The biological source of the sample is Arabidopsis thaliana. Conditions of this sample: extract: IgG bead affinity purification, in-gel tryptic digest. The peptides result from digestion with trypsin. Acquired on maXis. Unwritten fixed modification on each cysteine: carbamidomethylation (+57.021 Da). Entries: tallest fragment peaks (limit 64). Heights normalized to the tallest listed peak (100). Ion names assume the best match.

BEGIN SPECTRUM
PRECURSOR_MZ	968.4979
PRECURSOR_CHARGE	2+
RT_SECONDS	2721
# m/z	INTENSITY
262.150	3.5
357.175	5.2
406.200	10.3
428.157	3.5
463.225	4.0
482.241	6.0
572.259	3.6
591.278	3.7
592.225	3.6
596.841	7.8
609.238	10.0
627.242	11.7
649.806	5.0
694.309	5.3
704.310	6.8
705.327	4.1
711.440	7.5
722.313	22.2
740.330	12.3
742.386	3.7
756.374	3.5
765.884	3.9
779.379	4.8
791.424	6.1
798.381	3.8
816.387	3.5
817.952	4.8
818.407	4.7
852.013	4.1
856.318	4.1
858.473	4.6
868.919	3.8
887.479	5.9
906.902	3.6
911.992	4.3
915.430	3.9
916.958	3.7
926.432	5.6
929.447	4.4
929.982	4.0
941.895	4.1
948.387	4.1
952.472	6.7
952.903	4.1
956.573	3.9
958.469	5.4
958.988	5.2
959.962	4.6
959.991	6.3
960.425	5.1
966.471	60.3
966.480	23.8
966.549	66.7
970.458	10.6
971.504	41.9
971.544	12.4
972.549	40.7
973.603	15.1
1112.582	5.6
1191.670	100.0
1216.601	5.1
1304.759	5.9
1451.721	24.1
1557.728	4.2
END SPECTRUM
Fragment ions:
  262.150 y2 +SR
  406.200 y4 +SG
  705.327 y7 +SPD
  818.407 y8 +I
  1451.721 y14
  357.175 b3 +DLQ
  959.991 parent-NH3++
Ranking:
  DLQKPWGPPVISPDSGSR (prob. 90%)
Mods: none
Formula: C86H134N24O27
Theoretical neutral mass: 1934.9850 Da
Mass error: -2.0 ppm
Bonds covered: 6 of 17
Stretches of unproven order: D1-Q3, P5-V10, S12-D14, S15-G16, S17-R18